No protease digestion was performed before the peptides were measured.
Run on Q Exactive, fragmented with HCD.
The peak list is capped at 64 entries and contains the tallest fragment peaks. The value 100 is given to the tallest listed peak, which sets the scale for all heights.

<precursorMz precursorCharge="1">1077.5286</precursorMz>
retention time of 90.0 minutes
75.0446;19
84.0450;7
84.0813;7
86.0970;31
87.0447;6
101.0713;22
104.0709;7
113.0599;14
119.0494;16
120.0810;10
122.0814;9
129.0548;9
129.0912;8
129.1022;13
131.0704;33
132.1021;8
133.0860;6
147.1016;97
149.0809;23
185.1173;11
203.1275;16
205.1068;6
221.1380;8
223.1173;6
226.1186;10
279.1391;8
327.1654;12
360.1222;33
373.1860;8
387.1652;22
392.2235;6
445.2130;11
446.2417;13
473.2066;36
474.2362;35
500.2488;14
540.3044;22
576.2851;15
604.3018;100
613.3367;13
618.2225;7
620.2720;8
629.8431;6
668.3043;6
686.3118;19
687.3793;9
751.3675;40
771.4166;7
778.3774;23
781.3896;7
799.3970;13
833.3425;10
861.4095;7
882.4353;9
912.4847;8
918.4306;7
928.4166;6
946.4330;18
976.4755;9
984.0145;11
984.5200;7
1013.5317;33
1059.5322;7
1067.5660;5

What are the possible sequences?
TPQFPDM[Oxidation]IL
Chance of being right: 99%

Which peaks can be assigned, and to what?
| m/z | ion |
|---|---|
| 84.0450 | imm(Q-NH3) |
| 86.0970 | imm(L/I) |
| 101.0713 | imm(Q) |
| 120.0810 | imm(F) |
| 132.1021 | y1 |
| 327.1654 | b3 |
| 360.1222 | int. PDM[Oxidation] |
| 373.1860 | int. PQF |
| 392.2235 | y3 |
| 446.2417 | a4 |
| 473.2066 | int. PDM[Oxidation]I |
| 474.2362 | b4 |
| 540.3044 | y5-CH4SO |
| 604.3018 | y5 |
| 668.3043 | b6-H2O |
| 686.3118 | b6 |
| 751.3675 | y6 |
| 833.3425 | b7 |
| 861.4095 | y7-H2O |
| 882.4353 | b8-CH4SO |
| 912.4847 | y8-CH4SO |
| 928.4166 | b8-H2O |
| 946.4330 | b8 |
| 976.4755 | y8 |
| 1013.5317 | parent-CH4SO |
| 1059.5322 | parent-H2O |